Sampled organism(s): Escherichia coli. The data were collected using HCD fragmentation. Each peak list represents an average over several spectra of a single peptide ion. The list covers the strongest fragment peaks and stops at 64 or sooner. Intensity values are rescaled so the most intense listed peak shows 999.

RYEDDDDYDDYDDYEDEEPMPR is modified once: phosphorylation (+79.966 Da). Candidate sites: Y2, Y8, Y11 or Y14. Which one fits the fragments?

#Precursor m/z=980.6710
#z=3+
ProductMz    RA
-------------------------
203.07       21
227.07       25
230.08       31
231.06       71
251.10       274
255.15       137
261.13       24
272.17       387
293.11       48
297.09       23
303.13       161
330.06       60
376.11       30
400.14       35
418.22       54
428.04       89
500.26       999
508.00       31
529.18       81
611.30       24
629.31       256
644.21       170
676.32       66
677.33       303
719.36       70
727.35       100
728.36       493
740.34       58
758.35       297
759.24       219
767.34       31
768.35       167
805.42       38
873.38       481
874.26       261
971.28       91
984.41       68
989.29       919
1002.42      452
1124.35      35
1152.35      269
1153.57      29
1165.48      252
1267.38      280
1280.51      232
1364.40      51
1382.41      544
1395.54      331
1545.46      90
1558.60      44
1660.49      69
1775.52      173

Y2 is the modified position, so the peptide reads RY[+79.9663]EDDDDYDDYDDYEDEEPMPR. Agreement with b5 at 759.24, b6 at 874.26 and b7 at 989.29 is found for Y2 but not for Y8. b7 at 989.29, b9 at 1267.38 and b10 at 1382.41 will fit Y2 but will not fit Y11. Compatible with b7 at 989.29, b10 at 1382.41 and y11 at 1395.54: Y2. Not compatible: Y14.

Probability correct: 99%
Assignments: 272.17 [y2]; 500.26 [y4]; 629.31 [y5]; 758.35 [y6]; 873.38 [y7]; 1002.42 [y8]; 1165.48 [y9]; 1280.51 [y10]; 1395.54 [y11]; 1558.60 [y12]; 400.14 [b2]; 529.18 [b3]; 644.21 [b4]; 759.24 [b5]; 874.26 [b6]; 989.29 [b7]; 1152.35 [b8]; 1267.38 [b9]; 1382.41 [b10]; 1545.46 [b11]; 1660.49 [b12]; 1775.52 [b13]; 255.15 [y2-NH3]; 611.30 [y5-H2O]; 740.34 [y6-H2O]; 984.41 [y8-H2O]; 971.28 [b7-H2O]; 1364.40 [b10-H2O]; 1124.35 [a8]; 203.07 [int(DD-CO)]; 231.06 [int(DD)]; 293.11 [int(YE)]